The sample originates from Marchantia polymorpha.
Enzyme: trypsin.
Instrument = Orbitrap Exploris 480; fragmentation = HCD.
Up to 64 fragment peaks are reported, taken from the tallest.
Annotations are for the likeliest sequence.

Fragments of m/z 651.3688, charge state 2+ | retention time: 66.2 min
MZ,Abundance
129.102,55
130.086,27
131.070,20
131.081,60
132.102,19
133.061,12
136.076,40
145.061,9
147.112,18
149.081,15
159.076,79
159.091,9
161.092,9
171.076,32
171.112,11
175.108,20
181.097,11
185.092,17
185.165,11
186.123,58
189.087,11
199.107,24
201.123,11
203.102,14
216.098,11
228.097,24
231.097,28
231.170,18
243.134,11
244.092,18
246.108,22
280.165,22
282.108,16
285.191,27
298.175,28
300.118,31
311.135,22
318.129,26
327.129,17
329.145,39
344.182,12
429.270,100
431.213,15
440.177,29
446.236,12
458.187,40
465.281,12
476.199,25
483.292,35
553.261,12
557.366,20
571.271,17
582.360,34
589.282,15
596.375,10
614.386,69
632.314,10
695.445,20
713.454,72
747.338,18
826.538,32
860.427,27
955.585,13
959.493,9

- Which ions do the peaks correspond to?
  a2 131.081, y1 132.102, b2 159.076, int ST-CO 161.092, int ST-H2O 171.076, int PT-CO 171.112, int PT-H2O 181.097, int GK 186.123, int ST 189.087, int PT 199.107, int TV 201.123, int TE-CO 203.102, b3-H2O 228.097, int TE 231.097, y2 231.170, int EI 243.134, b3 246.108, int PTV-H2O 280.165, int VGK 285.191, int PTV 298.175, int STE-H2O 300.118, int STE 318.129, b4-H2O 329.145, int TEI 344.182, y4 429.270, int STEI 431.213, b5-H2O 458.187, b5 476.199, y5 557.366, b6-H2O 571.271, b6 589.282, y6-H2O 596.375, y6 614.386, y7-H2O 695.445, y7 713.454, y8 826.538, y9 955.585

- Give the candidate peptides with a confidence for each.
  * SASTEIVGKPTVL (confidence 99%)

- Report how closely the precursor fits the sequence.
  That is an error of -0.6 ppm, since the calculated m/z is 651.3692.

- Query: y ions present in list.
  y1, y2, y4, y5, y6, y7, y8 and y9.

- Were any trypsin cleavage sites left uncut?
  Zero.

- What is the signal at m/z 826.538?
  The identity of the m/z 826.538 peak is y8: the last 8 residues (IVGKPTVL), charge 1+.